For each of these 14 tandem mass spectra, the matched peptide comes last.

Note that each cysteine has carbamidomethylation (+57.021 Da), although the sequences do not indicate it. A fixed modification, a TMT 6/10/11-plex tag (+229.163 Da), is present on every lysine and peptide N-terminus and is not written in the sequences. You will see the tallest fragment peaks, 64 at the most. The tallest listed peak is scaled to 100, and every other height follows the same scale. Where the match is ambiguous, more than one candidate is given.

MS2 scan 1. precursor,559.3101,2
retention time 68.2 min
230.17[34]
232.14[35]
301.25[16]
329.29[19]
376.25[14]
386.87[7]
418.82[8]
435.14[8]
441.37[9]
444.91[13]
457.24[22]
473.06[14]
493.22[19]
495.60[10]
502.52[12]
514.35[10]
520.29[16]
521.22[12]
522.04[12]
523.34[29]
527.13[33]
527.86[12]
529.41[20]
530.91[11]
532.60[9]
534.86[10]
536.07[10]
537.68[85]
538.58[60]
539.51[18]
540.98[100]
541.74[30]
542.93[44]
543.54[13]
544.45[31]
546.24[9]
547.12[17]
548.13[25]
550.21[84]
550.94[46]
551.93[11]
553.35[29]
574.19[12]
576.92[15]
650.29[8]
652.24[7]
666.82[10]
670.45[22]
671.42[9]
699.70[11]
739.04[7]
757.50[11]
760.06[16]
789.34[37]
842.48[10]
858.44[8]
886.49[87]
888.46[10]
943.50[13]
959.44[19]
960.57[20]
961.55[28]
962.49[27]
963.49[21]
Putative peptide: VQVNSEGR
Posterior probability: 0.95
Mods: only the fixed ones | Formula: C43[13C]4H81N14[15N]O16 | Theoretical neutral mass: 1116.6090 Da | Precursor error: -3.0 ppm | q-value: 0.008 | Protein match: Pyridine nucleotide-disulfide oxidoreductase domain-containing protein 2 (Pyroxd2, Q68FT3)
Annotated peaks: 232.14 y2, 301.25 a1, 329.29 b1, 457.24 b2, 550.21 parent-H2O++, 670.45 b4, 671.42 b4 isotope, 757.50 b5, 789.34 y7, 858.44 a6, 886.49 b6, 943.50 b7

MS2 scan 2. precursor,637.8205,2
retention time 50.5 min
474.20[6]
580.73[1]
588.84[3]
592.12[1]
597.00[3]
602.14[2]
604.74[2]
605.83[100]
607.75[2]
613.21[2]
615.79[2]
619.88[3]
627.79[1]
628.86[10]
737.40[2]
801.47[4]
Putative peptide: EDGHM[+15.9949]ITAR
Posterior probability: 0.90
Mods: oxidation on M5 | Formula: C49[13C]4H88N15[15N]O18S | Theoretical neutral mass: 1273.6288 Da | Precursor error: -1.8 ppm | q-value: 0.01 | Protein match: Mitochondrial amidoxime reducing component 2 (Mtarc2, O88994)
Annotated peaks: 474.20 b2, 628.86 parent-H2O++, 801.47 y7

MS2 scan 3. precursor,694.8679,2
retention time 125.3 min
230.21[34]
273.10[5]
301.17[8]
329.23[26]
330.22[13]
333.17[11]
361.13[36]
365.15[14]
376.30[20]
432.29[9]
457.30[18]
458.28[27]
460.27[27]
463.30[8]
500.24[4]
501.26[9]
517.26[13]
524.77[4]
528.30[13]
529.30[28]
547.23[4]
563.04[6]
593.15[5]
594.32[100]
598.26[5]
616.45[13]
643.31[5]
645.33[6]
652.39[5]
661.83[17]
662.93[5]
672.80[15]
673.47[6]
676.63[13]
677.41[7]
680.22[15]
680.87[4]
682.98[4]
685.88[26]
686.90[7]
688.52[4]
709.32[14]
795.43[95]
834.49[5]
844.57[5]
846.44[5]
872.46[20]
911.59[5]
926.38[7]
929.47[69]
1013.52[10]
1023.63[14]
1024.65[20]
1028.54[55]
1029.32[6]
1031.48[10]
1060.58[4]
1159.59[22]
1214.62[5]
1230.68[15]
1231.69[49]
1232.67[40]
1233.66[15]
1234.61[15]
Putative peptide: MVGYDMSK
Posterior probability: 0.99
Mods: only the fixed ones | Formula: C55[13C]8H103N11[15N]2O17S2 | Theoretical neutral mass: 1387.7245 Da | Precursor error: -2.4 ppm | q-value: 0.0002
Annotated peaks: 333.17 a1, 361.13 b1, 376.30 y1, 432.29 a2, 460.27 b2, 463.30 y2, 500.24 b3-NH3, 517.26 b3, 594.32 y3, 652.39 a4, 685.88 parent-H2O++, 709.32 y4, 795.43 b5, 872.46 y5, 911.59 y6-H2O, 926.38 b6, 929.47 y6, 1013.52 b7, 1028.54 y7

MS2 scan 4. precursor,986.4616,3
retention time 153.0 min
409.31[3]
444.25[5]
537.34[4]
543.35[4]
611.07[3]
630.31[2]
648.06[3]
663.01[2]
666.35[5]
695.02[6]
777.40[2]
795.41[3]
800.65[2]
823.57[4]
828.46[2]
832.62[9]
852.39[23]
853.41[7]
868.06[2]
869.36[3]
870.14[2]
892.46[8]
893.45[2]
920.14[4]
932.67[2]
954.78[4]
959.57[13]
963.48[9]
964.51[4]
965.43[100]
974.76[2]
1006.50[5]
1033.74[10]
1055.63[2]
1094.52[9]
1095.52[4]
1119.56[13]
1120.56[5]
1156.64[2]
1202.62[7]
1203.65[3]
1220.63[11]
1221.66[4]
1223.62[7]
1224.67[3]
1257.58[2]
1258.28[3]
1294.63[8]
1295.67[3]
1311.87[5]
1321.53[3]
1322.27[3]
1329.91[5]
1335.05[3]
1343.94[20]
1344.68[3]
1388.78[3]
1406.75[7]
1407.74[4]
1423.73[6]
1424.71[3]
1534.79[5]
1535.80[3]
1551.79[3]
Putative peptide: VDVSM[+15.9949]DGGLTWQEAELEGEEQHPR
Posterior probability: 0.99
Mods: oxidation on M5 | Formula: C122[13C]4H194N33[15N]O46S | Theoretical neutral mass: 2956.3712 Da | Precursor error: -2.8 ppm | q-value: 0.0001 | Protein match: Sulfite oxidase, mitochondrial (Suox, Q07116)
Annotated peaks: 409.31 y3, 444.25 b2, 537.34 y4, 543.35 b3, 630.31 b4, 666.35 y5, 795.41 y6, 832.62 b13++, 852.39 y7, 853.41 y7 isotope, 868.06 b14++, 869.36 y14++, 892.46 b6, 893.45 b6 isotope, 920.14 y15++, 963.48 y8-H2O, 1006.50 b8, 1033.74 y18++, 1094.52 y9, 1095.52 y9 isotope, 1119.56 b9, 1120.56 b9 isotope, 1220.63 b10, 1221.66 b10 isotope, 1223.62 y10, 1224.67 y10 isotope, 1257.58 y22++, 1294.63 y11, 1295.67 y11 isotope, 1343.94 b22++, 1388.78 b11-H2O, 1406.75 b11, 1407.74 b11 isotope, 1423.73 y12, 1424.71 y12 isotope, 1534.79 b12, 1535.80 b12 isotope, 1551.79 y13

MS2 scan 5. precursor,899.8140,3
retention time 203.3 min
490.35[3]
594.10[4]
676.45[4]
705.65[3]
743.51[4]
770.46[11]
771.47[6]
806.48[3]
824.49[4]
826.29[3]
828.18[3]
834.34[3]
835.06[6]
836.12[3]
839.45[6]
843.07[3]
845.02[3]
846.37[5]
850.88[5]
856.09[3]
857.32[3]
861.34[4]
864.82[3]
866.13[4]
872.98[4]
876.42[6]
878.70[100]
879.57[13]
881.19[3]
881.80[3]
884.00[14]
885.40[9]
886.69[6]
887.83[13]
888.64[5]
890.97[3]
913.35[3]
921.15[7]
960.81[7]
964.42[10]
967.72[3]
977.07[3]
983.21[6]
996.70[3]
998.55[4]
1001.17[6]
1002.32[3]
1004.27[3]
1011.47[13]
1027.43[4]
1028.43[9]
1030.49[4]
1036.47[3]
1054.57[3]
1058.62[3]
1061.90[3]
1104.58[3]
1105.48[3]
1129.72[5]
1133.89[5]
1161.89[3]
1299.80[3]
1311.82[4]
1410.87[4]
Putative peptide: VVYGEPIAAGLGTDGTQYWNK
Posterior probability: 0.90
Mods: only the fixed ones | Formula: C118[13C]8H191N27[15N]2O36 | Theoretical neutral mass: 2696.4216 Da | Precursor error: -0.5 ppm | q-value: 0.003 | Protein match: Dihydropyrimidinase (Dpys, Q63150)
Annotated peaks: 490.35 y2, 676.45 y3, 839.45 y4, 856.09 y14++, 1011.47 b18++, 1058.62 b8, 1129.72 b9, 1299.80 b11

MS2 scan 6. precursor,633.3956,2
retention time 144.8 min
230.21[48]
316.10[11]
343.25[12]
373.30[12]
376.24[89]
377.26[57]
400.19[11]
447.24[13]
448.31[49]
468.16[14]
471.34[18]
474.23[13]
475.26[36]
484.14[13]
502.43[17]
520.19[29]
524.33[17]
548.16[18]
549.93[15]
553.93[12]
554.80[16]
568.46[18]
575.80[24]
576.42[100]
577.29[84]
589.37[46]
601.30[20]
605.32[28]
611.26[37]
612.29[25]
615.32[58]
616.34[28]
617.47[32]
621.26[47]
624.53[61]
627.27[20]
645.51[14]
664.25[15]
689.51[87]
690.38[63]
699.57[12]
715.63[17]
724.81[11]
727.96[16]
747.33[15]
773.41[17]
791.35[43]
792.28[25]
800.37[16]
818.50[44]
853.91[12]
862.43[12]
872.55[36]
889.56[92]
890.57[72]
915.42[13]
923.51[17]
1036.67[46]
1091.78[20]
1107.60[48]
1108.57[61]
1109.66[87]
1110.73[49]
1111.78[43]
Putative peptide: FAELTVK
Posterior probability: 0.99
Mods: only the fixed ones | Formula: C54[13C]8H102N10[15N]2O15 | Theoretical neutral mass: 1264.7797 Da | Precursor error: -2.4 ppm | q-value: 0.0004 | Protein match: 10-formyltetrahydrofolate dehydrogenase (Aldh1l2, A0A8I5ZRH3)
Annotated peaks: 376.24 y1, 448.31 b2, 475.26 y2, 576.42 y3, 624.53 parent-H2O++, 689.51 y4, 773.41 b5-H2O, 791.35 b5, 792.28 b5 isotope, 818.50 y5, 889.56 y6

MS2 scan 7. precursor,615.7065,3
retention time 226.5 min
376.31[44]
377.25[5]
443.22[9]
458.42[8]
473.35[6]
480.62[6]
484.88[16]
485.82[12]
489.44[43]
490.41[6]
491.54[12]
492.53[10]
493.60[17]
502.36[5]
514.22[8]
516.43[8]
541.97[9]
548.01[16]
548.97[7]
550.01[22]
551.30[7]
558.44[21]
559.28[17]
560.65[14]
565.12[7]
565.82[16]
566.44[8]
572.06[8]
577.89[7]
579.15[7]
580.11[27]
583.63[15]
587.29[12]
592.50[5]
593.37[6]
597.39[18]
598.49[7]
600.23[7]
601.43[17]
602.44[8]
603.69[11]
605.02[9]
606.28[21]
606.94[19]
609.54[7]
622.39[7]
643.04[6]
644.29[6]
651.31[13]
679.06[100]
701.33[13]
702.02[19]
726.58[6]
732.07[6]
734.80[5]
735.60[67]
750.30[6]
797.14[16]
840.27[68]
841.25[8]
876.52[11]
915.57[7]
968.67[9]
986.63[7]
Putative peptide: VTAVSDIAEQLLK
Posterior probability: 0.90
Mods: only the fixed ones | Formula: C77[13C]8H147N17[15N]2O25 | Theoretical neutral mass: 1844.1025 Da | Precursor error: -2.6 ppm | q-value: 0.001 | Protein match: Spectrin beta chain, non-erythrocytic 2 (Sptbn2, Q9QWN8)
Annotated peaks: 376.31 y1, 377.25 y1 isotope, 458.42 b7++, 473.35 a3, 484.88 b8-H2O++, 489.44 y2, 490.41 y2 isotope, 558.44 b9++, 580.11 y8++, 622.39 b10++, 679.06 b11++, 735.60 b12++, 915.57 b7, 986.63 b8

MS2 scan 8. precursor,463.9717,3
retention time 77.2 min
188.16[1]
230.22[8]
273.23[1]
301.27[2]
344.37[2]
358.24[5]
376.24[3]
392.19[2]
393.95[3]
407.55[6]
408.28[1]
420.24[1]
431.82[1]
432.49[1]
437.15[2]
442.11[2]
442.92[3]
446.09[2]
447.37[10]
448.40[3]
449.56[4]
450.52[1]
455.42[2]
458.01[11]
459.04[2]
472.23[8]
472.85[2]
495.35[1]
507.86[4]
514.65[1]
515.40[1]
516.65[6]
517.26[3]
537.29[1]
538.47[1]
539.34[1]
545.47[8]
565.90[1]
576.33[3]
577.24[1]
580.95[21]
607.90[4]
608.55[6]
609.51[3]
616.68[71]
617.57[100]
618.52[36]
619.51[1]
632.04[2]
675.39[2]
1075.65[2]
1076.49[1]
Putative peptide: AGKVEAK
Posterior probability: 0.90
Mods: only the fixed ones | Formula: C54[13C]12H115N12[15N]3O16 | Theoretical neutral mass: 1388.8960 Da | Precursor error: -2.0 ppm | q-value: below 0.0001 | Protein match: Pyrroline-5-carboxylate reductase 3 (Pycr3, Q5PQJ6)
Annotated peaks: 376.24 y1, 447.37 y2, 448.40 y2 isotope, 458.01 parent-H2O+++, 472.23 b5++, 545.47 y6++, 576.33 y3, 577.24 y3 isotope, 675.39 y4

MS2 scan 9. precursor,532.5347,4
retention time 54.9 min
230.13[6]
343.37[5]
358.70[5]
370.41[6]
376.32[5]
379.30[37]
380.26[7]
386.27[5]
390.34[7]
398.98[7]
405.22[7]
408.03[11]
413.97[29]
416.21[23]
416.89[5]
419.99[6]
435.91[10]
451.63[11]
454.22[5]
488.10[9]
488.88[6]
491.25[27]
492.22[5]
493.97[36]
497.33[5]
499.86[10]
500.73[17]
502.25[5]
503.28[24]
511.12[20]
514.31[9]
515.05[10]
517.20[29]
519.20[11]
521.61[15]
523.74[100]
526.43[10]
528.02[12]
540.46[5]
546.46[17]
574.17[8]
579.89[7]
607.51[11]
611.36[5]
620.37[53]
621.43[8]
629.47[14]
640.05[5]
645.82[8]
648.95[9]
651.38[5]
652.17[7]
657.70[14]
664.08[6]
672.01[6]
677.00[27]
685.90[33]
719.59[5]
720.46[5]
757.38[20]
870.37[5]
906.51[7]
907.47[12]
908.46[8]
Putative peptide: KEDSHTTLHETTNR
Posterior probability: 0.99
Mods: only the fixed ones | Formula: C83[13C]8H149N25[15N]2O31 | Theoretical neutral mass: 2126.1122 Da | Precursor error: -1.2 ppm | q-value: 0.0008 | Protein match: Phospholipid phosphatase 1 (Plpp1, O08564)
Annotated peaks: 379.30 y6++, 390.34 y3, 416.21 b3++, 435.91 y7++, 491.25 y4, 492.22 y4 isotope, 514.31 y13+++, 546.46 b10+++, 620.37 y5, 621.43 y5 isotope, 629.47 b7++, 648.95 y11++, 677.00 b8-H2O++, 685.90 b8++, 757.38 y6, 870.37 y7

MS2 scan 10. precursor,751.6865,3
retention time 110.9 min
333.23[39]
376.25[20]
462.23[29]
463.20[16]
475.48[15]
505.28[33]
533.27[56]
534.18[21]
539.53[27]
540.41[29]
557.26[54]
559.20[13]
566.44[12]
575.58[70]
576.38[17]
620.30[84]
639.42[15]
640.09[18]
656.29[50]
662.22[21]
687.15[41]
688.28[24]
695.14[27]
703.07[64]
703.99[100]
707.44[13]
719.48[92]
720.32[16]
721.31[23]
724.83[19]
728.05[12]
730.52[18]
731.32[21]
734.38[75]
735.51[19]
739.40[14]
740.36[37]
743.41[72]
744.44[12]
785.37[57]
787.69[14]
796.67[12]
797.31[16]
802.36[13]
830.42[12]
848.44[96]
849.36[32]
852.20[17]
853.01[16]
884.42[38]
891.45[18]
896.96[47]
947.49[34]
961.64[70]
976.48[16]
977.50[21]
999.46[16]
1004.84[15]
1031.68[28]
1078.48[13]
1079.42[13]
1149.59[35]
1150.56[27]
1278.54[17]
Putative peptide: SELQDM[+15.9949]EAQQVSEAESAR
Posterior probability: 0.99
Mods: oxidation on M6 | Formula: C87[13C]4H150N25[15N]O38S | Theoretical neutral mass: 2252.0430 Da | Precursor error: -2.3 ppm | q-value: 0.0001 | Protein match: Golgin subfamily A member 5 (Golga5, Q3ZU82)
Annotated peaks: 333.23 y3, 462.23 y4, 533.27 y5, 534.18 y5 isotope, 559.20 b3, 639.42 b9++, 662.22 y6, 731.32 y7-H2O, 785.37 b5-NH3, 796.67 b12++, 802.36 b5, 830.42 y8-H2O, 848.44 y8, 849.36 y8 isotope, 976.48 y9, 1078.48 b7, 1149.59 b8, 1150.56 b8 isotope

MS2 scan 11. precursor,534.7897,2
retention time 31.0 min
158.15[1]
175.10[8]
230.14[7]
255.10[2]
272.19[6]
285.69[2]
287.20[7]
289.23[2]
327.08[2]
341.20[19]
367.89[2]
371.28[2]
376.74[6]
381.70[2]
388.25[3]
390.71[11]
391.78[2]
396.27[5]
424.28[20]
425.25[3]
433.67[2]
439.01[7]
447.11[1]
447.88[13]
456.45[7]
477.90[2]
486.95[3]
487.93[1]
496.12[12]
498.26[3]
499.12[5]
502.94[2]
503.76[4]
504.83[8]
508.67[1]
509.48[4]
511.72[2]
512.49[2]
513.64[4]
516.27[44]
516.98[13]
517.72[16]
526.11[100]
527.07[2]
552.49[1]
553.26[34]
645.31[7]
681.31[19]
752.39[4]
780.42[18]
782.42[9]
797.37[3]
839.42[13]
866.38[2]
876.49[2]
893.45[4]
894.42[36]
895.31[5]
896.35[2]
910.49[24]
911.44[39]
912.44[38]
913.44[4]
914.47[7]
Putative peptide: GHEQVNR
Posterior probability: 0.99
Mods: only the fixed ones | Formula: C41[13C]4H74N15[15N]O14 | Theoretical neutral mass: 1067.5675 Da | Precursor error: -2.5 ppm | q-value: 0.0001
Annotated peaks: 175.10 y1, 272.19 y2-NH3, 287.20 b1, 289.23 y2, 341.20 b4++, 388.25 y3, 390.71 b5++, 396.27 a2, 424.28 b2, 425.25 b2 isotope, 447.88 b6++, 498.26 y4-H2O, 516.27 y4, 526.11 parent-H2O++, 553.26 b3, 645.31 y5, 681.31 b4, 752.39 a5, 780.42 b5, 782.42 y6, 876.49 b6-H2O, 894.42 b6, 895.31 b6 isotope

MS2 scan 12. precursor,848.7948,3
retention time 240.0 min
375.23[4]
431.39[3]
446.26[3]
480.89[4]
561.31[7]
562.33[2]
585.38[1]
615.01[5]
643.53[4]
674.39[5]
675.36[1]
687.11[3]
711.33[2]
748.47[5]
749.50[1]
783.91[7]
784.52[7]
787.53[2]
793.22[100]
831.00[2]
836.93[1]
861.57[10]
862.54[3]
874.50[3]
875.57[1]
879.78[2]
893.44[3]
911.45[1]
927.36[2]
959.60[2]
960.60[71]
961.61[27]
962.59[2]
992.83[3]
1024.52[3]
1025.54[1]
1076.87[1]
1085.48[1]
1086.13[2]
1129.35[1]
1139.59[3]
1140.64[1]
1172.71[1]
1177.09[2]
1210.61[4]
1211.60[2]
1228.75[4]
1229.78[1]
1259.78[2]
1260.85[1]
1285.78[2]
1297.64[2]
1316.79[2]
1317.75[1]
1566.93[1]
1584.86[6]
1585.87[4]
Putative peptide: IIEYLVPDSGPEQSLLDASLR
Posterior probability: 0.99
Mods: only the fixed ones | Formula: C111[13C]4H187N26[15N]O37 | Theoretical neutral mass: 2543.3686 Da | Precursor error: -2.4 ppm | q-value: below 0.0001 | Protein match: Formimidoyltransferase-cyclodeaminase (Ftcd, O88618)
Annotated peaks: 375.23 y3, 446.26 y4, 561.31 y5, 562.33 y5 isotope, 585.38 b3, 615.01 y11++, 643.53 y12++, 674.39 y6, 675.36 y6 isotope, 687.11 y13++, 748.47 b4, 749.50 b4 isotope, 783.91 y15-H2O++, 793.22 y15++, 861.57 b5, 862.54 b5 isotope, 874.50 y8, 875.57 y8 isotope, 960.60 b6, 961.61 b6 isotope, 992.83 b16++, 1172.71 b8, 1210.61 y11-H2O, 1211.60 y11-H2O isotope, 1228.75 y11, 1229.78 y11 isotope, 1259.78 b9, 1260.85 b9 isotope, 1316.79 b10, 1317.75 b10 isotope, 1584.86 y15, 1585.87 y15 isotope

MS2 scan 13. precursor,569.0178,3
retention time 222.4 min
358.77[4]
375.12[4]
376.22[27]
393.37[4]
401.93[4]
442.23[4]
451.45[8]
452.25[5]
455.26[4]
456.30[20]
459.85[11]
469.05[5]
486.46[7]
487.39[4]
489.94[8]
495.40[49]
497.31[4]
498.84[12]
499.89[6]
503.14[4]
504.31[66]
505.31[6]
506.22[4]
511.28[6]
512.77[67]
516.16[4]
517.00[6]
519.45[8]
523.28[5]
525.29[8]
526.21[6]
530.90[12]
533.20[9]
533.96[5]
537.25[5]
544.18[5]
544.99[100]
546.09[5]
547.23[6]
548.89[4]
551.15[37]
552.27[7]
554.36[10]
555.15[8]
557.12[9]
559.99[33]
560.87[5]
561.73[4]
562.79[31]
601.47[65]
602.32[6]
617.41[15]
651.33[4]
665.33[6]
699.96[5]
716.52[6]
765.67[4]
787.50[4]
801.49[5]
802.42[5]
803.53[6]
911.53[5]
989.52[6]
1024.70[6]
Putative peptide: SFNNILAVLQK
Posterior probability: 0.99
Mods: only the fixed ones | Formula: C73[13C]8H135N17[15N]2O20 | Theoretical neutral mass: 1704.0340 Da | Precursor error: -1.4 ppm | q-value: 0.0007 | Protein match: ATPase family, AAA domain containing 2B (Atad2b, A0A0G2JX30)
Annotated peaks: 376.22 y1, 459.85 b6++, 495.40 b7++, 498.84 y7-NH3++ or y7-H2O++, 504.31 y2, 505.31 y2 isotope, 544.99 b8++, 601.47 b9++, 617.41 y3, 716.52 y4, 989.52 b7

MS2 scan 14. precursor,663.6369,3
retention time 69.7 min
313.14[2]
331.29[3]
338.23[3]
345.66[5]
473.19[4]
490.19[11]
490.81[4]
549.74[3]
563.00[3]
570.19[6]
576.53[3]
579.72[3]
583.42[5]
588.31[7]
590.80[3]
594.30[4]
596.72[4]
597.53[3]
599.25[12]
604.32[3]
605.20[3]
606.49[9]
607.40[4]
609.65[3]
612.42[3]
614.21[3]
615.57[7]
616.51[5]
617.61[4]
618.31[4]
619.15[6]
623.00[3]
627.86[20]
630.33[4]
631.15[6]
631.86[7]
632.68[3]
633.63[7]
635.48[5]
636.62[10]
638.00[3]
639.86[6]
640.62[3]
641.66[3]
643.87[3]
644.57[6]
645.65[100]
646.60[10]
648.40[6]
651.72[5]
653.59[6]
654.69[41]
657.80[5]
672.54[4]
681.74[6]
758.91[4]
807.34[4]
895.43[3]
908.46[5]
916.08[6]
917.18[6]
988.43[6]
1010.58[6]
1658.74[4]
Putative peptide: ENPPVEDSSDEDDRR
Posterior probability: 0.90
Mods: only the fixed ones | Formula: C76[13C]4H126N23[15N]O35 | Theoretical neutral mass: 1987.8922 Da | Precursor error: -1.7 ppm | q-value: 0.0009 | Protein match: dolichyl-diphosphooligosaccharide--protein glycotransferase (Stt3b, A0ABK0L9F4)
Annotated peaks: 473.19 b2, 490.19 y8++, 570.19 b3, 612.42 y10++, 758.91 y13++, 895.43 b6, 1010.58 b7, 1658.74 b13

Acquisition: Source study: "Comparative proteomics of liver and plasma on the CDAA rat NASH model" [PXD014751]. Sample origin: Rattus norvegicus. Rats were fed a choline-deficient L-amino acid-defined (CDAA) diet with cholesterol to induce NASH or a choline-supplemented (CSAA) control diet, and liver and plasma were profiled by TMT proteomics at 12 weeks to find fibrosis-predictive plasma biomarkers. Healthy and diseased animals were distributed equally across TMT plexes, and the results were integrated with liver RNA-Seq and histology. Sample conditions: strain: Han Wistar (RjHan:WI); time: 12 weeks on diet; diet: CDAA and CSAA animals mixed in one TMT plex. The proteins were cleaved with trypsin. Setup: Orbitrap Fusion Lumos, CID. MS2 resolution: low (0.5 m/z tolerance).